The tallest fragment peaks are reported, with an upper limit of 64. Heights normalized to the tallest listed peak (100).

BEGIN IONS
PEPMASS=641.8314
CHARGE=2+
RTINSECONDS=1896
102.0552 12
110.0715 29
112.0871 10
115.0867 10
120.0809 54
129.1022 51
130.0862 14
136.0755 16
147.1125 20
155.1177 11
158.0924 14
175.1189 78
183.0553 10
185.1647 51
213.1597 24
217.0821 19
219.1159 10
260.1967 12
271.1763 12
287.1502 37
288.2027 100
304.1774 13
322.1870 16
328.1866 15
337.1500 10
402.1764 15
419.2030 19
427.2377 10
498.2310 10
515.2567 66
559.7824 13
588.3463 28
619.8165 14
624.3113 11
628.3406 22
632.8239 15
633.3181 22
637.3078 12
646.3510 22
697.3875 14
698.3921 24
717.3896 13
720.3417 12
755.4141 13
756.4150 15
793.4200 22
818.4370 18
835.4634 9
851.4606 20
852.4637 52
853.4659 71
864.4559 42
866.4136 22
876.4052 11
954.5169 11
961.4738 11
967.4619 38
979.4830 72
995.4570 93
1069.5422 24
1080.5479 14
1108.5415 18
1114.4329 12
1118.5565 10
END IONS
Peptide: FRDAFTQELR (99%)
PTMs: none | Theoretical neutral mass: 1281.6466 Da | Backbone bonds with an ion: 7 of 9 | From protein: Protein NCBP2AS2 (NCBP2AS2, Q69YL0) | Position in protein: 69-78 | Residues the ladder does not order: F1-R2, T6-Q7
Peak labels:
288.2027 y2
995.4570 b8
175.1189 y1
979.4830 y8
120.0809 Imm-F
864.4559 y7
967.4619 a8
287.1502 b2-NH3
793.4200 y6
628.3406 y5-H2O
633.3181 parent-NH3^2
646.3510 y5
866.4136 b7
419.2030 b3
1108.5415 b9
402.1764 b3-NH3
632.8239 parent-H2O^2
158.0924 y1-NH3
1080.5479 a9
304.1774 b2
559.7824 y9-NH3^2
720.3417 b6-H2O
271.1763 y2-NH3
637.3078 b5
102.0552 Imm-E
961.4738 y8-H2O
1118.5565 y9-NH3
498.2310 b8^2
112.0871 Imm-R-NH3

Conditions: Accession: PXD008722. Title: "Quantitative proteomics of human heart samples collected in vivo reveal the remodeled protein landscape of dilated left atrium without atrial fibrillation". The sample comes from Homo sapiens. Sample details: material: right atrium biopsy; clinical group: mitral valve regurgitation; fraction: 2. Digest: trypsin. The peptide ions were fragmented by HCD; the mass spectrometer was Q Exactive.